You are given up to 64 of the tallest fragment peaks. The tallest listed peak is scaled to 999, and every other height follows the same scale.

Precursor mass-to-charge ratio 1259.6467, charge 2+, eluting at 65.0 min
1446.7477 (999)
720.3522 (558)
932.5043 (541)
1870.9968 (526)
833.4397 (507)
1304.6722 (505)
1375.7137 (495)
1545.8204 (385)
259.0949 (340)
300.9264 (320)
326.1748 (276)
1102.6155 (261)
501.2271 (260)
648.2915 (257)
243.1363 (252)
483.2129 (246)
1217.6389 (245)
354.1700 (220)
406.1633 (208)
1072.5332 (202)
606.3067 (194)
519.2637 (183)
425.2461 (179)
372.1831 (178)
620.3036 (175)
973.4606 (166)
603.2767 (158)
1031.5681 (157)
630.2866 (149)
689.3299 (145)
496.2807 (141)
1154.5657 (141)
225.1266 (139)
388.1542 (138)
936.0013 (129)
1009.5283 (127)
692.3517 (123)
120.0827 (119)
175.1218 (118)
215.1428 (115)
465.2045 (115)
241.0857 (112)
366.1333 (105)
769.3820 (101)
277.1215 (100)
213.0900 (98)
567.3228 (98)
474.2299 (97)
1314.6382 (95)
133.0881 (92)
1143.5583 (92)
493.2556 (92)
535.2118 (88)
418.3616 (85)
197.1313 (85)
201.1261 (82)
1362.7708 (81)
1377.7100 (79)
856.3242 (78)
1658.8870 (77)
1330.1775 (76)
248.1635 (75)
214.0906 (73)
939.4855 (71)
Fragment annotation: y1 175.1218 | y4 519.2637 | y5 606.3067 | y6 720.3522 | y7 833.4397 | y8 932.5043 | y9 1031.5681 | y10 1102.6155 | y11 1217.6389 | y12 1304.6722 | y13 1375.7137 | y14 1446.7477 | y15 1545.8204 | y16 1658.8870 | y18 1870.9968 | y18(2+) 936.0013 | y19(2+) 1009.5283 | b2 243.1363 | b3 372.1831 | b4 501.2271 | b5 648.2915 | b8 973.4606 | b9 1072.5332 | b10 1143.5583 | b2-H2O 225.1266 | b3-H2O 354.1700 | b4-H2O 483.2129 | b5-H2O 630.2866 | a2 215.1428 | a5 620.3036 | PD internal 213.0900 | EE-H2O internal 241.0857 | EE internal 259.0949 | EF internal 277.1215 | PDL internal 326.1748 | EEF-H2O internal 388.1542 | EEF internal 406.1633 | PDLV internal 425.2461 | PDLVA internal 496.2807 | PDLVAA internal 567.3228 | Imm-F 120.0827
Proposed peptide: ELEEFPDLVAASDAVVINSGTWR
Est. probability: 0.99
Mods: none
Calculated mass: 2517.2387 Da
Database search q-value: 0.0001
Order not fixed by the main ion series: E1-L2, P6-D7, G20-W22

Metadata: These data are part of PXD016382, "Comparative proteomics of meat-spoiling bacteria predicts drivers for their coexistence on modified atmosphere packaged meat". Conditions of this sample: material: bacterial cells; medium: meat simulation medium; time: exponential growth phase. The protease used was trypsin. Acquisition: HCD on Q Exactive HF-X.